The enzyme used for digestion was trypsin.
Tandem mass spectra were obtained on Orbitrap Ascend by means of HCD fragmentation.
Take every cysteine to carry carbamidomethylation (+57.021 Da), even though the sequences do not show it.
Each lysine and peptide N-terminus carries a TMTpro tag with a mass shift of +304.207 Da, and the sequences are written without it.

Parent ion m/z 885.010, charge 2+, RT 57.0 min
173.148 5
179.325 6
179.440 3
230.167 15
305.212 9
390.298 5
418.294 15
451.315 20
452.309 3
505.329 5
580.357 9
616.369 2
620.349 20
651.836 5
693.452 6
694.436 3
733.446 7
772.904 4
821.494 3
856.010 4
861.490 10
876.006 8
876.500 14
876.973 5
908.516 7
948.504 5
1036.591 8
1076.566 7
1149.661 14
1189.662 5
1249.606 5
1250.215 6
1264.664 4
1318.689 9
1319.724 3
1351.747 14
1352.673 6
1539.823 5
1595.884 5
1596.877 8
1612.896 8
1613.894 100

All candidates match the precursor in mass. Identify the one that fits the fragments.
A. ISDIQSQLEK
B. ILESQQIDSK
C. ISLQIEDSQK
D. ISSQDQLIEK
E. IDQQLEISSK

Choice A (ISDIQSQLEK).

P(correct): 99%
Identified fragments: intact tag = 305.212, a1 = 390.298, b1 = 418.294, y1 = 451.315, b2 = 505.329, y2 = 580.357, b3 = 620.349, y3 = 693.452, b4 = 733.446, y4 = 821.494, b5 = 861.490, prec-18^2+ = 876.006, prec-17^2+ = 876.500, y5 = 908.516, b6 = 948.504, y6 = 1036.591, b7 = 1076.566, y7 = 1149.661, b8 = 1189.662, b9 = 1318.689, y9 = 1351.747